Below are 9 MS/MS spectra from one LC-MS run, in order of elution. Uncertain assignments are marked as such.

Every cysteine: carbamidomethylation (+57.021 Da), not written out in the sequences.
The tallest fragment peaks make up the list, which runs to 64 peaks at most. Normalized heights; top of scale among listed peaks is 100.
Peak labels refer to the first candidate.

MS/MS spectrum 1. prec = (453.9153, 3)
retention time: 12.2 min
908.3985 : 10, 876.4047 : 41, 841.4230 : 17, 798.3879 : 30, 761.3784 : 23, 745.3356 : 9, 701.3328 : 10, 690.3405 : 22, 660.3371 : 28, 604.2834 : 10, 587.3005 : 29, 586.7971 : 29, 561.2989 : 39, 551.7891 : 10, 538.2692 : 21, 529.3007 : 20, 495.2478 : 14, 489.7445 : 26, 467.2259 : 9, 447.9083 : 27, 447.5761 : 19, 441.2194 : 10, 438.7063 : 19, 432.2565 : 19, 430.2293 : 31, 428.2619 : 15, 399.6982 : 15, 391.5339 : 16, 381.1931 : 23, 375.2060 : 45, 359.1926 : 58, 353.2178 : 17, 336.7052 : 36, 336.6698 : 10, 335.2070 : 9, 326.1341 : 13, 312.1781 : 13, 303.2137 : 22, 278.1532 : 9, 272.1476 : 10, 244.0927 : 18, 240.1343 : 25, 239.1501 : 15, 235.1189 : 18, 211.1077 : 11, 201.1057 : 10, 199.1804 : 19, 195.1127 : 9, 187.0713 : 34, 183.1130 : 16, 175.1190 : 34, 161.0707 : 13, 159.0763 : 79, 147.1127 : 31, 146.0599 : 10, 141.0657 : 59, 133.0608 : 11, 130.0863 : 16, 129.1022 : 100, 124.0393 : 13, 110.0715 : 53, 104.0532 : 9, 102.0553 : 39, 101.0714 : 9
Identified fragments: 101.0714 = a(1); 102.0553 = immonium E; 175.1190 = y(1); 239.1501 = b(2)-H2O; 240.1343 = b(2)-NH3; 272.1476 = y(4)-H2O++; 303.2137 = y(2); 336.6698 = y(5)-H2O++; 353.2178 = b(3)-NH3; 381.1931 = y(6)++; 432.2565 = y(3); 438.7063 = y(7)++; 447.5761 = parent-H2O+++; 447.9083 = parent-NH3+++; 495.2478 = y(8)++; 551.7891 = y(9)++; 561.2989 = y(4); 690.3405 = y(5); 761.3784 = y(6); 876.4047 = y(7)
Peptide matches:
#1 QKLIDAEEEKR selected as M+1 - 0.99
Protein: Rab GTPase-activating protein 1 (RABGAP1, Q9Y3P9)
Taxon: Homo sapiens
Stretches of unproven order: Q1-K2

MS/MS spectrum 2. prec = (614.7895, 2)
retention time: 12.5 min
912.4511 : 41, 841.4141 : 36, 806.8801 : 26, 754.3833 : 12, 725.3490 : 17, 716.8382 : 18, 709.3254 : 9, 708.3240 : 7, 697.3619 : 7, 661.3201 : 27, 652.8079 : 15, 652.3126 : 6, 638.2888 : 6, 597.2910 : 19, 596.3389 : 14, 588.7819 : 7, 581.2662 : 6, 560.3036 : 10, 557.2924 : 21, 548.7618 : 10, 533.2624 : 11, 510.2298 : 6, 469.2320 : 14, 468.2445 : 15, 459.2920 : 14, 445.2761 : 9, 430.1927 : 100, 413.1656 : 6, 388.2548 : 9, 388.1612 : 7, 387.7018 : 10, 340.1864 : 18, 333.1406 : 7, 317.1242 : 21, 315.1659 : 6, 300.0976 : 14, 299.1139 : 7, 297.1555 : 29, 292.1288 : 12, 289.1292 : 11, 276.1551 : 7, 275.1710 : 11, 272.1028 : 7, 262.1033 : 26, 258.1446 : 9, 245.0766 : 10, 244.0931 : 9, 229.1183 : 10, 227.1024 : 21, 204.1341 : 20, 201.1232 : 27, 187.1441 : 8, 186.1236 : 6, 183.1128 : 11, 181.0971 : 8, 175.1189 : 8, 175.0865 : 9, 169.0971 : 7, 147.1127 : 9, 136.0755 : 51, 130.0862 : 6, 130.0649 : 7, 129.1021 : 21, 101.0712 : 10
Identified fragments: 101.0712 = immonium Q; 129.1021 = y(1)-H2O; 130.0862 = y(1)-NH3; 147.1127 = y(1); 186.1236 = y(2)-H2O; 204.1341 = y(2); 289.1292 = a(2); 299.1139 = b(2)-H2O; 300.0976 = b(2)-NH3; 315.1659 = y(3)-NH3; 317.1242 = b(2); 388.1612 = b(3); 445.2761 = y(4); 548.7618 = y(10)-H2O++; 560.3036 = y(5); 697.3619 = y(6); 754.3833 = y(7); 841.4141 = y(8); 912.4511 = y(9)
Peptide matches:
#1 NW[Oxidation]ASGHDLQGK - 0.75
#2 other - 0.25

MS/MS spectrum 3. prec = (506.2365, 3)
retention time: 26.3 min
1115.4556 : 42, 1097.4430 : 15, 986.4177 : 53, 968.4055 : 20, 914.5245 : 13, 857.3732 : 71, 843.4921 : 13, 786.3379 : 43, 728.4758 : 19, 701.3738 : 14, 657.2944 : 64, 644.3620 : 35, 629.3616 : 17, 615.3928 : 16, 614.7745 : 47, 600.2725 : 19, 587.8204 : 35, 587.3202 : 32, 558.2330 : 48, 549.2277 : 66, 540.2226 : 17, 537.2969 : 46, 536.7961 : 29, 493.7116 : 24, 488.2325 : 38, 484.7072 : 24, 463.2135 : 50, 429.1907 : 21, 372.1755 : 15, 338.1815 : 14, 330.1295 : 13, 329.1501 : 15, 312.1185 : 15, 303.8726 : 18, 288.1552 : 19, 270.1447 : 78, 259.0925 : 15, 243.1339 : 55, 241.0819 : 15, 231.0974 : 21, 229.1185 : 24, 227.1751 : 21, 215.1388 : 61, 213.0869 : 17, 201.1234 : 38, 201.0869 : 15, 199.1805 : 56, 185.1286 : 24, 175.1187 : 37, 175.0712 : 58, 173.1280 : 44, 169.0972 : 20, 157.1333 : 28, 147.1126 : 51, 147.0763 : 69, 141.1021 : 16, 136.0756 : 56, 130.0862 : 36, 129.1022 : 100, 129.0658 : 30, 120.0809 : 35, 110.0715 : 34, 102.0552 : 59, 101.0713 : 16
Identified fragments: 102.0552 = immonium E; 110.0715 = immonium H; 129.1022 = y(1)-H2O; 130.0862 = y(1)-NH3; 147.0763 = a(2); 147.1126 = y(1); 173.1280 = int SL-CO; 175.0712 = b(2); 199.1805 = int LL-CO; 201.0869 = int EA; 201.1234 = int SL; 215.1388 = int LE-CO; 227.1751 = int LL; 231.0974 = int EE-CO; 241.0819 = int EE-H2O; 243.1339 = int LE; 259.0925 = int EE; 270.1447 = b(3)-H2O; 288.1552 = b(3); 312.1185 = int EEA-H2O; 329.1501 = y(6)++; 330.1295 = int EEA; 372.1755 = int LEE; 429.1907 = y(8)++; 463.2135 = y(4); 484.7072 = y(9)-H2O++; 493.7116 = y(9)++; 549.2277 = y(10)-H2O++; 558.2330 = y(10)++; 600.2725 = y(5); 614.7745 = y(11)++; 657.2944 = y(6); 786.3379 = y(7); 857.3732 = y(8); 968.4055 = y(9)-H2O; 986.4177 = y(9); 1097.4430 = y(10)-H2O; 1115.4556 = y(10)
Peptide matches:
#1 SSLLEEAEGHSNDK selected as M+1 - 0.99
Protein: A-kinase anchor protein SPHKAP (SPHKAP, Q2M3C7)
Taxon: Homo sapiens
Stretches of unproven order: S11-D13

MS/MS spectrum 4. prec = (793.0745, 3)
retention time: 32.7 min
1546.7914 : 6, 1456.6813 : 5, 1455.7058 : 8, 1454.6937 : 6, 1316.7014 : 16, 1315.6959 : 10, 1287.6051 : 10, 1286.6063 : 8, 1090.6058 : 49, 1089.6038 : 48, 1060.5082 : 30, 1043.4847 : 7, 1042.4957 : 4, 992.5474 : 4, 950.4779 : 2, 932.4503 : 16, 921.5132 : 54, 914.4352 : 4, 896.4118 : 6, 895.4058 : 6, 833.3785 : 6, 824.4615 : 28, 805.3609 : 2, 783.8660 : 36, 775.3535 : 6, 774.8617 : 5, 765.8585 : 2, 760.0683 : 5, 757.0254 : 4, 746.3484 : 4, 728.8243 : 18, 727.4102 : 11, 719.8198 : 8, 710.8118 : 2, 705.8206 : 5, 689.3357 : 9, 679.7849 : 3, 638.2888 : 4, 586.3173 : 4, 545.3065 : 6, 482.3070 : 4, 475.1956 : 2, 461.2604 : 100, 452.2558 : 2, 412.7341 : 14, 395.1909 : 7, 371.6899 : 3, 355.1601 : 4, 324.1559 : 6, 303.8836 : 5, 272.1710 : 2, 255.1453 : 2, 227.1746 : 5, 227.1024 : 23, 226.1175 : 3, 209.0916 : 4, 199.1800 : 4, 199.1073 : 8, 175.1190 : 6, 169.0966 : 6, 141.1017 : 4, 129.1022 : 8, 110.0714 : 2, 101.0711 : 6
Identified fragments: 101.0711 = immonium Q; 141.1017 = int PA-CO; 169.0966 = int PA; 175.1190 = y(1); 226.1175 = b(2)-H2O; 227.1024 = b(2)-NH3; 255.1453 = y(2)-NH3; 272.1710 = y(2); 324.1559 = int PEP; 355.1601 = int QPE; 395.1909 = int PEPA; 412.7341 = y(8)++; 452.2558 = y(9)-H2O++; 461.2604 = y(9)++; 475.1956 = int QCSV; 482.3070 = y(4); 545.3065 = y(11)++; 586.3173 = b(5); 727.4102 = y(7); 746.3484 = b(6); 824.4615 = y(8); 833.3785 = b(7); 914.4352 = b(8)-H2O; 921.5132 = y(9); 932.4503 = b(8); 950.4779 = y(18)-H2O++; 992.5474 = y(10); 1042.4957 = b(9)-H2O; 1043.4847 = b(9)-NH3; 1060.5082 = b(9); 1089.6038 = y(11); 1090.6058 = y(11) isotope; 1286.6063 = b(11); 1287.6051 = b(11) isotope; 1315.6959 = y(13); 1316.7014 = y(13) isotope; 1454.6937 = b(13); 1455.7058 = b(13) isotope
Peptide matches:
#1 KDITQCSVQPEPAPPSASPLPR selected as M+2 - 0.99
Protein: Xin actin-binding repeat-containing protein 1 (XIRP1, Q702N8)
Taxon: Homo sapiens
Stretches of unproven order: K1-Q5, P10-E11, S16-S18, P19-L20

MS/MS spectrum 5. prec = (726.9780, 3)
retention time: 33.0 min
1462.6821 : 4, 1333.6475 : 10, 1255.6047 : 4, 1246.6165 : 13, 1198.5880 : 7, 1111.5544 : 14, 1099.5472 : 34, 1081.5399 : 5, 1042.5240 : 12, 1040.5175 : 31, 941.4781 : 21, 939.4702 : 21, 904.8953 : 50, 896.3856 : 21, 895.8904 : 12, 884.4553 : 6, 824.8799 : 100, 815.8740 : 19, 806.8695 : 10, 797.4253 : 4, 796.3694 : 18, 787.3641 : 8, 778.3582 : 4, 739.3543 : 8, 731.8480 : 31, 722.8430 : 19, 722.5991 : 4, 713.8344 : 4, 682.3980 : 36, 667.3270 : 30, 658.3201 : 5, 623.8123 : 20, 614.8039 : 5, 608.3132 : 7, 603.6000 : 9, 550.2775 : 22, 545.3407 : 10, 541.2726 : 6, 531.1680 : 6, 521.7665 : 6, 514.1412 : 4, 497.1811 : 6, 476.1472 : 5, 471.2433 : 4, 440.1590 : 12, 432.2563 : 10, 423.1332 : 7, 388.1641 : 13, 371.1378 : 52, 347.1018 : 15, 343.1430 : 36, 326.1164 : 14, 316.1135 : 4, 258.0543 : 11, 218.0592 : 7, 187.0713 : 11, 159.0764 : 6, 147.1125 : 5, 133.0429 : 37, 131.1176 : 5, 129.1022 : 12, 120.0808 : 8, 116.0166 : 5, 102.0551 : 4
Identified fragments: 102.0551 = immonium E; 120.0808 = immonium F; 129.1022 = y(1)-H2O; 133.0429 = a(1); 147.1125 = y(1); 159.0764 = int GT; 187.0713 = int GE; 218.0592 = int CG; 258.0543 = b(2); 316.1135 = int GEE; 343.1430 = a(3); 347.1018 = int CGE; 371.1378 = b(3); 432.2563 = y(3); 471.2433 = y(8)++; 476.1472 = int CGEE; 514.1412 = b(4)-NH3; 521.7665 = y(9)++; 531.1680 = b(4); 541.2726 = y(10)-H2O++; 545.3407 = y(4); 550.2775 = y(10)++; 603.6000 = y(16)+++; 614.8039 = y(11)-H2O++; 623.8123 = y(11)++; 658.3201 = y(12)-H2O++; 667.3270 = y(12)++; 682.3980 = y(5); 722.8430 = y(13)-H2O++; 731.8480 = y(13)++; 787.3641 = y(14)-H2O++; 796.3694 = y(14)++; 797.4253 = y(6); 815.8740 = y(15)-H2O++; 824.8799 = y(15)++; 884.4553 = y(7); 895.8904 = y(16)-H2O++; 896.3856 = y(16)-NH3++; 904.8953 = y(16)++; 941.4781 = y(8); 1042.5240 = y(9); 1081.5399 = y(10)-H2O; 1099.5472 = y(10); 1246.6165 = y(11); 1333.6475 = y(12); 1462.6821 = y(13)
Peptide matches:
#1 CN[Ammonia-loss]LCGEESFGTGSDHLREK - 0.75
#2 other - 0.25

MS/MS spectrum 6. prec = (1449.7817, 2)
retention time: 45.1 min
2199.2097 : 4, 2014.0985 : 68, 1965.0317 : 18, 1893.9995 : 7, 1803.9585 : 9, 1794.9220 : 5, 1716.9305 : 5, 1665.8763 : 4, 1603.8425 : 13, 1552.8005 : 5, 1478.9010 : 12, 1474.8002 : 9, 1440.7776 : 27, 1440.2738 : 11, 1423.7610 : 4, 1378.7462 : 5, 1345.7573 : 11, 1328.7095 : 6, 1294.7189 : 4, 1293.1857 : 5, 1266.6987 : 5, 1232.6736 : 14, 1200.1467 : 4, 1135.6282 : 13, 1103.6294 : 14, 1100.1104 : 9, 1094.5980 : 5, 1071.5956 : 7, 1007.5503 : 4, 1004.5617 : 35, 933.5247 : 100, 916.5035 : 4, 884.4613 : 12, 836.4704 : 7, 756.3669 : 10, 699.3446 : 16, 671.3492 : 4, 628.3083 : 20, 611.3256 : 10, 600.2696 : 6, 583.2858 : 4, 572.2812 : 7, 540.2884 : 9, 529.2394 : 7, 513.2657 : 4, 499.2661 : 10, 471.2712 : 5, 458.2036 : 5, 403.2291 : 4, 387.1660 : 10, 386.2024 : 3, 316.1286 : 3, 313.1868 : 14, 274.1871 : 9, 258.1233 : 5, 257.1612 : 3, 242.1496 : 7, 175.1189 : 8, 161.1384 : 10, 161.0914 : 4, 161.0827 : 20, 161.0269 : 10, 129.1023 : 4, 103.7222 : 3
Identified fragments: 175.1189 = y(1); 242.1496 = b(3); 257.1612 = y(2)-NH3; 258.1233 = int AW; 274.1871 = y(2); 313.1868 = b(4); 316.1286 = int WE; 386.2024 = y(3)-NH3; 387.1660 = int AWE; 403.2291 = y(3); 458.2036 = int AWEA; 471.2712 = a(5); 499.2661 = b(5); 540.2884 = y(4); 611.3256 = y(5); 628.3083 = b(6); 671.3492 = a(7); 699.3446 = b(7); 756.3669 = b(8); 836.4704 = y(7); 884.4613 = b(9); 916.5035 = y(8)-NH3; 933.5247 = y(8); 1004.5617 = y(9); 1007.5503 = y(18)++; 1071.5956 = y(19)++; 1094.5980 = b(11); 1100.1104 = y(20)++; 1103.6294 = y(10); 1135.6282 = y(21)++; 1200.1467 = y(22)++; 1232.6736 = y(11); 1293.1857 = y(23)++; 1294.7189 = b(13); 1328.7095 = y(24)++; 1345.7573 = y(12); 1423.7610 = b(14); 1440.2738 = parent-H2O++; 1440.7776 = parent-NH3++; 1474.8002 = y(13); 1552.8005 = b(15); 1603.8425 = y(14); 1665.8763 = b(16); 1716.9305 = y(15); 1794.9220 = b(17); 1803.9585 = y(16); 1893.9995 = b(18); 1965.0317 = b(19); 2014.0985 = y(18); 2199.2097 = y(20)
Peptide matches:
#1 AAVAWEAGKPLSIEEIEVAPPKAHEVR selected as M+1 - 0.99
Protein: Alcohol dehydrogenase class-3 (ADH5, P11766)
Taxon: Homo sapiens
Stretches of unproven order: A1-V3, P10-L11, P21-K22

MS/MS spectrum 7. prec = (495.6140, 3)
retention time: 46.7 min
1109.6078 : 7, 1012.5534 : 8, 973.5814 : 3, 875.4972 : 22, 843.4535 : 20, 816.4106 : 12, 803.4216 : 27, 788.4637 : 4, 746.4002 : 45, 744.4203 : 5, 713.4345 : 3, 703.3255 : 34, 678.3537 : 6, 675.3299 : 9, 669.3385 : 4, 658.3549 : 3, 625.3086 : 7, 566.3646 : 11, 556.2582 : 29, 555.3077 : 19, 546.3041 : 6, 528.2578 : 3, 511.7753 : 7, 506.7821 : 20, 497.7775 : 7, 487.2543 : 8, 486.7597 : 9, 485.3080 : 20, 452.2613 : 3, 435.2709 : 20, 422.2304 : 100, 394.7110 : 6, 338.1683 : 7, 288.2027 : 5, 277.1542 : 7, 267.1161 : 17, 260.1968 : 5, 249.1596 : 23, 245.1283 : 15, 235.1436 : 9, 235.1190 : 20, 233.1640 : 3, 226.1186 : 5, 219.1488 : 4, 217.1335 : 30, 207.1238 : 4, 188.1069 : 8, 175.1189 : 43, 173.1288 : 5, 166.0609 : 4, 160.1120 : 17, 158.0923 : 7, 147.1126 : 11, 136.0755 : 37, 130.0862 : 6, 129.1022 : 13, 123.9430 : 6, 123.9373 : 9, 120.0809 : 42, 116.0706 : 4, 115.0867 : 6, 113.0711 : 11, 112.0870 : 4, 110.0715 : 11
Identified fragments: 110.0715 = immonium H; 129.1022 = y(1)-H2O; 130.0862 = y(1)-NH3; 136.0755 = immonium Y; 147.1126 = y(1); 249.1596 = a(2); 260.1968 = y(2); 277.1542 = b(2); 485.3080 = y(4); 497.7775 = y(8)-H2O++; 506.7821 = y(8)++; 528.2578 = int HSLW[Trp->Kynurenin]; 546.3041 = y(9)-H2O++; 555.3077 = y(9)++; 625.3086 = int PHSLW[Trp->Kynurenin]; 658.3549 = y(5)-NH3; 788.4637 = y(6); 875.4972 = y(7); 1012.5534 = y(8); 1109.6078 = y(9)
Peptide matches:
#1 LYVPHSLW[Trp->Kynurenin]PQIK - 0.90
Protein: Delta-1-pyrroline-5-carboxylate dehydrogenase, mitochondrial (ALDH4A1, P30038)
Taxon: Homo sapiens
Stretches of unproven order: L1-Y2, L7-W8, P9-Q10

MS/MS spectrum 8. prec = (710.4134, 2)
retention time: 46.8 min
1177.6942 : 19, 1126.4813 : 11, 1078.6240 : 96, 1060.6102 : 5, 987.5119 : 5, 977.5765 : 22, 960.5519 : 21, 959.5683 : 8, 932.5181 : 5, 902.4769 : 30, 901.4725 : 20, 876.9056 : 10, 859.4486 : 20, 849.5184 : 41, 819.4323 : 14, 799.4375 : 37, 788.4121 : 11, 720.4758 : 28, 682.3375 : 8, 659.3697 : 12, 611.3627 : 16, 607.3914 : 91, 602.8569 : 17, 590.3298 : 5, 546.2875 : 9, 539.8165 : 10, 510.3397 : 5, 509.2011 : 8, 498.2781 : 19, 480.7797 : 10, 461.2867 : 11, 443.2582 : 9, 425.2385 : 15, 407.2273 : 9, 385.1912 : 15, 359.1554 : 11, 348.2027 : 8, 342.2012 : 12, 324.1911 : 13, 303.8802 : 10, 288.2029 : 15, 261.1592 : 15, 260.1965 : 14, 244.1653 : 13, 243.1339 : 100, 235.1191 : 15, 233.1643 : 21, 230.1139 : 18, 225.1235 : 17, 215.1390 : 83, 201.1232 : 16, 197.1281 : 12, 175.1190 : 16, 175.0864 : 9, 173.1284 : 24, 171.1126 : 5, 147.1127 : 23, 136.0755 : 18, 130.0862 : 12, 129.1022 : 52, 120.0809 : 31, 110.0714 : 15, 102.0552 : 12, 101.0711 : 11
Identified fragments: 101.0711 = immonium Q; 102.0552 = a(1); 110.0714 = immonium H; 129.1022 = y(1)-H2O; 130.0862 = y(1)-NH3; 147.1127 = y(1); 173.1284 = int VT-CO; 201.1232 = int VT; 215.1390 = a(2); 225.1235 = b(2)-H2O; 230.1139 = int TQ; 235.1191 = int PH; 243.1339 = b(2); 260.1965 = y(2); 324.1911 = b(3)-H2O; 342.2012 = b(3); 348.2027 = int LPH; 359.1554 = int TQQ[Deamidated]; 425.2385 = b(4)-H2O; 461.2867 = int LPHL; 480.7797 = y(8)-NH3++; 510.3397 = y(4); 539.8165 = y(9)++; 607.3914 = y(5); 682.3375 = b(6)-H2O; 720.4758 = y(6); 849.5184 = y(7); 960.5519 = y(8)-NH3; 977.5765 = y(8); 1060.6102 = y(9)-H2O; 1078.6240 = y(9); 1177.6942 = y(10)
Peptide matches:
#1 ELVTQQ[Deamidated]LPHLLK - 0.99
Protein: Protein S100-A13 (S100A13, Q99584)
Taxon: Homo sapiens
Stretches of unproven order: E1-L2, H9-L10

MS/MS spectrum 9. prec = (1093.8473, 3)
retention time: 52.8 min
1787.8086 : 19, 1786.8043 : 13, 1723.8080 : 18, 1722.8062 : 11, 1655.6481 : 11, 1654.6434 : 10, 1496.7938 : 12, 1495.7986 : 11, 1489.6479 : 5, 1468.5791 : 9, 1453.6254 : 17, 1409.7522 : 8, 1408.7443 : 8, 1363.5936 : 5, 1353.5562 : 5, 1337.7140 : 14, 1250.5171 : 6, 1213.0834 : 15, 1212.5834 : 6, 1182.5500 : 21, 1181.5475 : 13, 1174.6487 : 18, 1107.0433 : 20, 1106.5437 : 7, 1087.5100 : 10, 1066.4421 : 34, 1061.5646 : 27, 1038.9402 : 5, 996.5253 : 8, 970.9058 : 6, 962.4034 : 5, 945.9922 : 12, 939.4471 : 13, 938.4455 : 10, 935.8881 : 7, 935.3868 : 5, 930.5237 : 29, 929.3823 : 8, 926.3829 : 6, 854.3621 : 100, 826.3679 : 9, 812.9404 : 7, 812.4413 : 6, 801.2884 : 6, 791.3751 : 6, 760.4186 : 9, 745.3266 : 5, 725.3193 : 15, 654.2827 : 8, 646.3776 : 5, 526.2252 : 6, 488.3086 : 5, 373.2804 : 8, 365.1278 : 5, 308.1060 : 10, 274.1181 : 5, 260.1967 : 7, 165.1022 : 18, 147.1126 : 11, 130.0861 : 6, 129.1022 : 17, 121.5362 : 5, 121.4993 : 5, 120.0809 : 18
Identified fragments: 129.1022 = y(1)-H2O; 130.0861 = y(1)-NH3; 147.1126 = y(1); 260.1967 = y(2); 526.2252 = b(4); 654.2827 = b(5); 725.3193 = b(6); 826.3679 = a(7); 854.3621 = b(7); 1066.4421 = b(9); 1353.5562 = b(12)
Peptide matches:
#1 Q[Ammonia-loss]REEQAEPDGTEVADKAGYLM[Oxidation]GLNSAEMLK - 0.20
#2 QREEQ[Ammonia-loss]AEPDGTEVADKAGYLM[Oxidation]GLNSAEMLK - 0.10
#3 Q[Ammonia-loss]REEQAEPDGTEVADKAGYLMGLNSAEM[Oxidation]LK - 0.05
#4 other - 0.65

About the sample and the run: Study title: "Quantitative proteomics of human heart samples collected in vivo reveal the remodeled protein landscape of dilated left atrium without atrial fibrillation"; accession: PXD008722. Sample organism: Homo sapiens. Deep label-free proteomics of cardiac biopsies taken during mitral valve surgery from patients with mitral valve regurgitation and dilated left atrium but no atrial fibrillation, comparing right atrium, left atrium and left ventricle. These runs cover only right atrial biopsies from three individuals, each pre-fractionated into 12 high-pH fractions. Experimental condition: material: right atrium biopsy; clinical group: mitral valve regurgitation; fraction: 7. Enzyme: trypsin. Fragment spectra were generated by HCD and measured on Q Exactive.